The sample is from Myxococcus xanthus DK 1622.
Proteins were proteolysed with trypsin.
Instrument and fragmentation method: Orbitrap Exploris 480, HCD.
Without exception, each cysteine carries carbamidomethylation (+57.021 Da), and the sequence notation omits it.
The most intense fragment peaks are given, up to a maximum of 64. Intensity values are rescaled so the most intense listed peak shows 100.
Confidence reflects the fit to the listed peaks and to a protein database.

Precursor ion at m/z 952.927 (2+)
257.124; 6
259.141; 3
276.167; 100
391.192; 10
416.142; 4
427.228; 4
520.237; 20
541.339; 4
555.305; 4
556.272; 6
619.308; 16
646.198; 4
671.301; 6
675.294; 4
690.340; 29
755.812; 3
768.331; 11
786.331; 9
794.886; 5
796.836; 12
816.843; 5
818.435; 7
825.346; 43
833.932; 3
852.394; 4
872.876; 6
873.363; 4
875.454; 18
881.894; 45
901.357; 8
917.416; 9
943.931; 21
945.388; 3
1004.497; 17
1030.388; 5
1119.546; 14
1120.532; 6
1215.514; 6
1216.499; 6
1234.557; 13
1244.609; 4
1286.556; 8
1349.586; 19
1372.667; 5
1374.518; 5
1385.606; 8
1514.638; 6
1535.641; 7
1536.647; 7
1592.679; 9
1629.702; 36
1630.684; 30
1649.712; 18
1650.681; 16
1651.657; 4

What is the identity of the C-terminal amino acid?
It is arginine (R).

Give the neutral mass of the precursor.
1903.839 Da. Working: subtract the proton mass 1.00728 from the m/z, then multiply by 2.

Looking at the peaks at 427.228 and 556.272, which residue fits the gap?
The separation is 129.044, consistent with glutamate (E) at residue mass 129.043.

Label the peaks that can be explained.
276.167 (y2 +TR), 391.192 (y3 +D), 520.237 (y4 +E), 619.308 (y5 +V), 690.340 (y6 +A), 818.435 (y7 +K), 875.454 (y8 +G), 1004.497 (y9 +E), 1119.546 (y10 +D), 1234.557 (y11 +D), 1349.586 (y12 +D), 675.294 (y12++), 1535.641 (y14 +GE), 768.331 (y14++), 1592.679 (y15 +G), 796.836 (y15++), 1649.712 (y16 +G), 825.346 (y16++), 881.894 (y17++ +L), 917.416 (y18++ +A), 427.228 (b6), 556.272 (b7 +E), 671.301 (b8 +D), 786.331 (b9 +D), 901.357 (b10 +D), 1030.388 (b11 +E), 1215.514 (b13 +GK), 1286.556 (b14 +A), 1385.606 (b15 +V), 1514.638 (b16 +E), 1629.702 (b17 +D), 259.141 (y2-NH3), 816.843 (y16-NH3++), 872.876 (y17-H2O++), 873.363 (y17-NH3++), 943.931 (precursor-H2O++), 1536.647 (y14 iso1)

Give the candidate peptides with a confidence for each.
AALGGGEDDDEGKAVEDTR - near certain, 99%

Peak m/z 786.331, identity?
The ion b9 accounts for m/z 786.331: the first 9 residues (AALGGGEDD), charge 1+.

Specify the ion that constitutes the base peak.
The ion y2 accounts for m/z 276.167: the last 2 residues (TR), charge 1+.

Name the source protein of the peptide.
MJ0042 family finger-like domain protein (MXAN_5723, Q1D0G2), residues 309 to 327.

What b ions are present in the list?
b6, b7, b8, b9, b10, b11, b13, b14, b15, b16 and b17.